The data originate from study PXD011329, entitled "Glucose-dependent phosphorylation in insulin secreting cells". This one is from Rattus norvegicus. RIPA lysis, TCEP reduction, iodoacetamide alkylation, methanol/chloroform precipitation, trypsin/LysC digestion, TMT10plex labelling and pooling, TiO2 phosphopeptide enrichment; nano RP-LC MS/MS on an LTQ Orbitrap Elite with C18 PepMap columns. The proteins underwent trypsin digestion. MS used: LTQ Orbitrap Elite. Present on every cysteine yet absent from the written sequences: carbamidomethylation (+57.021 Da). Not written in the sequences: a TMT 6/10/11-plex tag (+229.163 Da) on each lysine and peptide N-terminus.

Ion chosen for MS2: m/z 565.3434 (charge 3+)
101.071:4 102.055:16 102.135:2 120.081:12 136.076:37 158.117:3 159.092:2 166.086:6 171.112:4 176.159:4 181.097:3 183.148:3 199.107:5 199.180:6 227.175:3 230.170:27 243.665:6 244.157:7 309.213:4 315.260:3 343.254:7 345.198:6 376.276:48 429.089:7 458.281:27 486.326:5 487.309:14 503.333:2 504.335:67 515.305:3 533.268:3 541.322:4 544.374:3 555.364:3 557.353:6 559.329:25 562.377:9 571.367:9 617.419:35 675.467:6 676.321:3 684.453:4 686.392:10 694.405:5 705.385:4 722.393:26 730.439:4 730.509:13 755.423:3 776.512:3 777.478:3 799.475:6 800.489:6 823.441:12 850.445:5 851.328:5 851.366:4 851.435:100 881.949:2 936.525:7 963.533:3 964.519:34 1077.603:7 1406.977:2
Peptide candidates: {"LDTYEILIQK": "99%"}
PTMs: only the fixed ones; Monoisotopic mass: 1693.0068 Da; Intensity explained: 75%; Cleavages seen: 9 of 9; From protein: Transferrin receptor protein 1 (Tfrc, Q99376); Order not shown by the fragments: none
Ions assigned: y(1) +K 376.276, y(2) +Q 504.335, y(3) +I 617.419, y(3)²⁺ 309.213, y(4) +L 730.509, b(1) +L 343.254, b(2) +D 458.281, b(3) +T 559.329, b(4) +Y 722.393, b(5) +E 851.435, b(6) +I 964.519, b(7) +L 1077.603, y(2)-H2O 486.326, y(2)-NH3 487.309, y(2)-NH3²⁺ 244.157, b(3)-H2O 541.322, a(1) 315.260, a(5) 823.441, a(6) 936.525, int. IL-CO 199.180, int. IL 227.175, imm Q 101.071, imm E 102.055, imm Y 136.076, cleaved tag 230.170